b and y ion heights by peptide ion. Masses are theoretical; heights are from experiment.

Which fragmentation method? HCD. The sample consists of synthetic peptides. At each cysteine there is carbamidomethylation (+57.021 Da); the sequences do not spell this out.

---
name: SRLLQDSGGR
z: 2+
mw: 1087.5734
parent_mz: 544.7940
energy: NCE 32
msms:
  - [175.119, 20, "y1"]
  - [232.140, 2, "y2"]
  - [244.140, 9, "b2"]
  - [289.162, 3, "y3"]
  - [357.224, 3, "b3"]
  - [376.194, 100, "y4"]
  - [470.309, 6, "b4"]
  - [491.221, 10, "y5"]
  - [501.278, 3, "y9++"]
  - [598.367, 7, "b5"]
  - [619.279, 17, "y6"]
  - [713.394, 74, "b6"]
  - [732.363, 18, "y7"]
  - [800.426, 5, "b7"]
  - [845.448, 26, "y8"]
  - [857.448, 5, "b8"]
  - [914.469, 10, "b9"]

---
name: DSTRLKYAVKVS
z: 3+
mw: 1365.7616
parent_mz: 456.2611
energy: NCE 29
msms:
  - [106.050, 39, "y1"]
  - [203.066, 19, "b2"]
  - [205.118, 20, "y2"]
  - [216.644, 1, "y4++"]
  - [230.611, 2, "b4++"]
  - [333.695, 36, "y6++"]
  - [351.201, 7, "b6++"]
  - [397.742, 4, "y7++"]
  - [432.282, 33, "y4"]
  - [432.732, 48, "b7++"]
  - [460.215, 25, "b4"]
  - [468.251, 17, "b8++"]
  - [503.319, 51, "y5"]
  - [517.785, 24, "b9++"]
  - [532.335, 5, "y9++"]
  - [573.299, 30, "b5"]
  - [581.833, 100, "b10++"]
  - [582.859, 41, "y10++"]
  - [626.375, 12, "y11++"]
  - [631.367, 46, "b11++"]
  - [666.382, 43, "y6"]
  - [701.394, 65, "b6"]
  - [794.477, 3, "y7"]
  - [864.457, 2, "b7"]
  - [935.495, 6, "b8"]
  - [1034.563, 16, "b9"]

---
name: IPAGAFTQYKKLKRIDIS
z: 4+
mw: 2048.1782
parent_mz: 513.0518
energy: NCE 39
msms:
  - [106.050, 95, "y1"]
  - [211.144, 35, "b2"]
  - [219.134, 13, "y2"]
  - [282.180, 11, "y7+++"]
  - [282.181, 11, "b3"]
  - [339.203, 10, "b4"]
  - [410.240, 9, "b5"]
  - [447.245, 6, "y4"]
  - [486.814, 15, "y8++"]
  - [498.300, 13, "y12+++"]
  - [547.323, 21, "y13+++"]
  - [550.861, 28, "y9++"]
  - [571.002, 7, "y14+++"]
  - [590.009, 9, "y15+++"]
  - [603.338, 49, "b11++"]
  - [603.346, 49, "y5"]
  - [611.024, 6, "b16+++"]
  - [613.688, 6, "y16+++"]
  - [632.393, 62, "y10++"]
  - [646.039, 8, "y17+++"]
  - [696.422, 31, "y11++"]
  - [731.441, 47, "y6"]
  - [746.946, 100, "y12++"]
  - [820.480, 60, "y13++"]
  - [844.525, 61, "y7"]
  - [855.999, 25, "y14++"]
  - [884.509, 84, "y15++"]
  - [920.028, 69, "y16++"]
  - [972.620, 85, "y8"]
  - [1100.715, 32, "y9"]
  - [1263.778, 18, "y10"]
  - [1391.837, 9, "y11"]
  - [1492.885, 8, "y12"]

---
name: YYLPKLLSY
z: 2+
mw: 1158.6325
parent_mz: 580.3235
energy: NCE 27
msms:
  - [182.081, 12, "y1"]
  - [269.113, 16, "y2"]
  - [327.134, 86, "b2"]
  - [360.718, 3, "y6++"]
  - [382.197, 1, "y3"]
  - [417.260, 6, "y7++"]
  - [440.218, 9, "b3"]
  - [495.281, 2, "y4"]
  - [537.271, 1, "b4"]
  - [623.376, 5, "y5"]
  - [720.429, 100, "y6"]
  - [778.450, 4, "b6"]
  - [833.513, 56, "y7"]
  - [891.534, 9, "b7"]
  - [978.566, 6, "b8"]
  - [996.576, 8, "y8"]

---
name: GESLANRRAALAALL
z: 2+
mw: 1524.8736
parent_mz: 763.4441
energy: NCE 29
msms:
  - [132.102, 2, "y1"]
  - [187.071, 3, "b2"]
  - [245.186, 15, "y2"]
  - [274.103, 5, "b3"]
  - [316.223, 2, "y3"]
  - [387.187, 1, "b4"]
  - [387.260, 2, "y4"]
  - [442.738, 5, "b8++"]
  - [458.225, 1, "b5"]
  - [477.814, 3, "y9++"]
  - [478.257, 5, "b9++"]
  - [513.776, 5, "b10++"]
  - [534.835, 1, "y10++"]
  - [570.318, 5, "b11++"]
  - [605.836, 11, "b12++"]
  - [626.896, 4, "y12++"]
  - [641.355, 20, "b13++"]
  - [670.412, 100, "y13++"]
  - [697.897, 34, "b14++"]
  - [728.369, 3, "b7"]
  - [798.520, 5, "y8"]
  - [884.470, 2, "b8"]

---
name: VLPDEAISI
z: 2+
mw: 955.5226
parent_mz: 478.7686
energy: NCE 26
msms:
  - [132.102, 70, "y1"]
  - [213.160, 32, "b2"]
  - [219.134, 100, "y2"]
  - [625.319, 27, "b6"]
  - [738.403, 14, "b7"]
  - [744.377, 22, "y7"]

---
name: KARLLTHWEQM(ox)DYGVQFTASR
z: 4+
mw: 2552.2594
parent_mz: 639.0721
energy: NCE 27
msms:
  - [175.119, 51, "y1"]
  - [262.151, 16, "y2"]
  - [333.188, 35, "y3"]
  - [355.185, 9, "y6++"]
  - [434.236, 45, "y4"]
  - [470.915, 7, "b11+++"]
  - [509.258, 23, "b12+++"]
  - [581.304, 100, "y5"]
  - [582.619, 10, "b14+++"]
  - [632.352, 13, "b10++"]
  - [705.869, 11, "b11++"]
  - [709.363, 80, "y6"]
  - [763.383, 66, "b12++"]
  - [808.431, 14, "y7"]
  - [844.914, 15, "b13++"]
  - [873.425, 75, "b14++"]
  - [922.959, 19, "b15++"]
  - [986.989, 8, "b16++"]